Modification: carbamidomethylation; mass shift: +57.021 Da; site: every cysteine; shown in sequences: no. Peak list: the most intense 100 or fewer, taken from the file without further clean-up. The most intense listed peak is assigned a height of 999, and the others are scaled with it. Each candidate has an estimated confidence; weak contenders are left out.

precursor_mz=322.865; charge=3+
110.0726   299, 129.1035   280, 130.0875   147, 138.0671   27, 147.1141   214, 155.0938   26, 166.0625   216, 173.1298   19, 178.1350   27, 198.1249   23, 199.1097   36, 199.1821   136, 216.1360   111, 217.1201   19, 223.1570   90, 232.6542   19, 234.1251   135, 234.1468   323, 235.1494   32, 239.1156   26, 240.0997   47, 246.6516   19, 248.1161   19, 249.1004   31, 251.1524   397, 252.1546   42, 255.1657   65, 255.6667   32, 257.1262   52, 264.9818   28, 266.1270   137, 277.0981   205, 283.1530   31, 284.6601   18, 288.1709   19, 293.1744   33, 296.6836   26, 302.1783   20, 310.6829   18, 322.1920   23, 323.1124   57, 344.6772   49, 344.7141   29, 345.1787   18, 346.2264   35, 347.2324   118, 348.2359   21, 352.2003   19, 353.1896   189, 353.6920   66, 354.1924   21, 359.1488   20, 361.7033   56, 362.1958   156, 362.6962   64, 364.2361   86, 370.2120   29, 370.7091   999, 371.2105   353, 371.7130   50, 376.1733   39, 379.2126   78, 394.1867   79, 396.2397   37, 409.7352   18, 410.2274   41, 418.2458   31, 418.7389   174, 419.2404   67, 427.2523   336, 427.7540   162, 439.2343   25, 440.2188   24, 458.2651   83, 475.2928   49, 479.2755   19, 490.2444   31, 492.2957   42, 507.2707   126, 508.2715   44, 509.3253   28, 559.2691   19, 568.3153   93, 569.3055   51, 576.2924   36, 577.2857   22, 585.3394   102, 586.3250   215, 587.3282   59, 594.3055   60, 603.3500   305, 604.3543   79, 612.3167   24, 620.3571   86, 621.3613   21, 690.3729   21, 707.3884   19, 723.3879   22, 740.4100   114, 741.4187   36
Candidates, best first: {"LIHQQLSK": 0.99}
Formula: C43H75N13O12; Intensity explained: 75%; Bond coverage: 7 of 7; From protein: Centrosomal protein of 76 kDa (CEP76, Q8TAP6); Location: 14-21; Order taken from the database: none
Ions assigned: imm H (110.0726), y1-H2O (129.1035), y1-NH3 (130.0875), y1 (147.1141), a2 (199.1821), y2-H2O (216.1360), y2-NH3 (217.1201), int(IH-CO) (223.1570), y2 (234.1468), y2 M+1 (235.1494), b4^2 (246.6516), int(IH) (251.1524), int(IH) M+1 (252.1546), int(QQ) (257.1262), int(HQ) (266.1270), y5-H2O^2 (293.1744), y5^2 (302.1783), b5^2 (310.6829), b3-H2O (346.2264), y3 (347.2324), y3 M+1 (348.2359), y6-H2O^2 (361.7033), y6-NH3^2 (362.1958), y6-NH3^2 M+1 (362.6962), b3 (364.2361), int(QQL) (370.2120), y6^2 (370.7091), y6^2 M+1 (371.2105), y6^2 M+2 (371.7130), int(IHQ) (379.2126), int(HQQ) (394.1867), y7-H2O^2 (418.2458), y7-NH3^2 (418.7389), y7-NH3^2 M+1 (419.2404), y7^2 (427.2523), y7^2 M+1 (427.7540), y4-NH3 (458.2651), y4 (475.2928), b4 (492.2957), int(IHQQ) (507.2707), int(IHQQ) M+1 (508.2715), y5-H2O (585.3394), y5-NH3 (586.3250), y5-NH3 M+1 (587.3282), y5 (603.3500), y5 M+1 (604.3543), b5 (620.3571), b5 M+1 (621.3613), y6-NH3 (723.3879), y6 (740.4100), y6 M+1 (741.4187)

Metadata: The sample was obtained from Homo sapiens. These are HCD spectra.